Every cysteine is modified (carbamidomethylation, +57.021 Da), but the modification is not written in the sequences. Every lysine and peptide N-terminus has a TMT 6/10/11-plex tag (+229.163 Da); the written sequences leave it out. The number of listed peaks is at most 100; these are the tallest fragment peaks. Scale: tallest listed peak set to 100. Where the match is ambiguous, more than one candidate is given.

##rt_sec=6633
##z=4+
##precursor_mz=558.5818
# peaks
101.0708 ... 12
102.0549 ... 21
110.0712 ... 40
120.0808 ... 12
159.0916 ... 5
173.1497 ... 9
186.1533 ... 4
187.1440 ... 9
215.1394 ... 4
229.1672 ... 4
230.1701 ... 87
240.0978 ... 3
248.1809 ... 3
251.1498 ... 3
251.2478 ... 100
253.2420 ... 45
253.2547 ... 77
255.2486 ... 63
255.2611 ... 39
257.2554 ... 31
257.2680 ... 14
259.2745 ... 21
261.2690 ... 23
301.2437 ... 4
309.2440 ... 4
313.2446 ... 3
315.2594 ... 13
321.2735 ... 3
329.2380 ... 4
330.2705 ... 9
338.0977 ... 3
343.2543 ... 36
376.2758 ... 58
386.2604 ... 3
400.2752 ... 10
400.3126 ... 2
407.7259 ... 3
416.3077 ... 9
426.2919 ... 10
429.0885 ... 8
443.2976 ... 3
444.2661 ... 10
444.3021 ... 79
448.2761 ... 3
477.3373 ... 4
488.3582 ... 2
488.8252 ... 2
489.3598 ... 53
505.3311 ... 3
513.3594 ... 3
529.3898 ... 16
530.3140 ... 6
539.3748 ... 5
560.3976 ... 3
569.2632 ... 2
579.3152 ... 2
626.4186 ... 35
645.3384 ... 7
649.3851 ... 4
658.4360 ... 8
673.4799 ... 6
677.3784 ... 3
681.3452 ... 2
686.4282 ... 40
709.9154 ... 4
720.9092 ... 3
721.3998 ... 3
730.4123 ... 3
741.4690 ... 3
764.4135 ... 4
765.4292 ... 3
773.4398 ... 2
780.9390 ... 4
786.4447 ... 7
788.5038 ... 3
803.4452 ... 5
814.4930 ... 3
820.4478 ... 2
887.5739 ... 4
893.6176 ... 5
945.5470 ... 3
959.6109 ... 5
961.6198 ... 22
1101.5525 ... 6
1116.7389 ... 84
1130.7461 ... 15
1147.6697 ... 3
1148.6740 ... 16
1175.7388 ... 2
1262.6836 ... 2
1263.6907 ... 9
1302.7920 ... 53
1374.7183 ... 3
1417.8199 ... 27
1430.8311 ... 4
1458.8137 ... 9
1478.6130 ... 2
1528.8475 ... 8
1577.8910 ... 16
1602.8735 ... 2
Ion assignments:
ion	m/z
Q immonium	101.0708
E immonium	102.0549
H immonium	110.0712
F immonium	120.0808
whole tag	230.1701
a1	315.2594
b1	343.2543
y1	376.2758
a2	416.3077
b2-H2O	426.2919
b2	444.3021
y2	489.3598
a3	529.3898
GDK internal	530.3140
b3-H2O	539.3748
y3	626.4186
N[Deamidated]GDK internal	645.3384
a4	658.4360
GDKF internal	677.3784
b4	686.4282
b9-H2O^2	720.9092
b9-NH3^2	721.3998
y9^2	773.4398
b10^2	803.4452
b5	814.4930
b8	1101.5525
y5	1130.7461
y7	1302.7920
y8	1417.8199
a9	1430.8311
b9	1458.8137
y9-NH3	1528.8475
Likeliest peptide: LTIEQN[Deamidated]GDKFHIK (98%)
Calculated monoisotopic mass: 2230.2930 Da | Precursor mass error: +2.3 ppm | Backbone bonds with an ion: 10 of 12 | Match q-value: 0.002 | Source protein: Cellular retinoic acid-binding protein 1 (A0A3Q2D048) | Position in protein: 39-51 | Precursor neutral mass: 2230.298 Da | Order not fixed by the main ion series: I3-E4, G7-D8

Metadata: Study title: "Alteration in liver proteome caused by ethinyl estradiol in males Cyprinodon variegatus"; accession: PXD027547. Source organism: Cyprinodon variegatus. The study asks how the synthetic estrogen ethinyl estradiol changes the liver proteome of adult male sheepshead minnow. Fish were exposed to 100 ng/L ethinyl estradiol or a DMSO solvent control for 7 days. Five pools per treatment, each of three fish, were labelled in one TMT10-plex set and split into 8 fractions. Recorded for this sample: run type: fraction series; material: liver; sex: male; TMT mix: 5 ethinyl estradiol 100 ng/L pools and 5 solvent control (DMSO) pools; time: 7 days exposure. For digestion, trypsin was used. Instrument used: LTQ Orbitrap Elite.